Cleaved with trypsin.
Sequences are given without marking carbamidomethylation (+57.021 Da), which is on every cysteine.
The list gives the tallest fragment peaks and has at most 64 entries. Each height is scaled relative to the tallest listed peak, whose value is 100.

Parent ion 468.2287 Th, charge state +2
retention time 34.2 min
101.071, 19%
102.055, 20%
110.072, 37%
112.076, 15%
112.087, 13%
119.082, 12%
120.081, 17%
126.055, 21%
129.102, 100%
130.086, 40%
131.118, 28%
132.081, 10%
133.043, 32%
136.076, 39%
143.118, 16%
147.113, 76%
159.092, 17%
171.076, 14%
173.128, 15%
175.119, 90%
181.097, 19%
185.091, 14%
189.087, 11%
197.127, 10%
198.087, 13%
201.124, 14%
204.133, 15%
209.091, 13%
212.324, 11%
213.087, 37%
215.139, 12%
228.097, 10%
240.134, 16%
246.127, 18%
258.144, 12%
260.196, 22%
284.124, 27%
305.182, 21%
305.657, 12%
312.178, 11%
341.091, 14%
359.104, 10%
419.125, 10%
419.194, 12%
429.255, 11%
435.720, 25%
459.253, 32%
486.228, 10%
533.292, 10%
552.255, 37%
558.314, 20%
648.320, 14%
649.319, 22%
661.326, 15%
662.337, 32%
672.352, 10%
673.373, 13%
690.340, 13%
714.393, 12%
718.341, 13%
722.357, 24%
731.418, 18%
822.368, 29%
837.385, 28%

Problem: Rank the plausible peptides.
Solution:
1. LCEEVTGK (0.99)

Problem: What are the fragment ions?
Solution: y1 = 147.11 | y2 = 204.13 | y3 = 305.18 | y5 = 533.29 | y6 = 662.34 | y7 = 822.37 | y1-H2O = 129.10 | y1-NH3 = 130.09 | y5-H2O 2+ = 258.14 | a2 = 246.13 | E immonium = 102.06 | C(cam) immonium = 133.04

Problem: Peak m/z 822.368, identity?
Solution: At m/z 822.368: y7, corresponding to the last 7 residues (CEEVTGK), charge 1+.

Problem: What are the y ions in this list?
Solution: y1, y2, y3, y5, y6 and y7.

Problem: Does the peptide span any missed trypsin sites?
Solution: None were missed.

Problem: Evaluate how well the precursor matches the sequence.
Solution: m/z calculated: 468.2288. Resulting error: -0.1 ppm.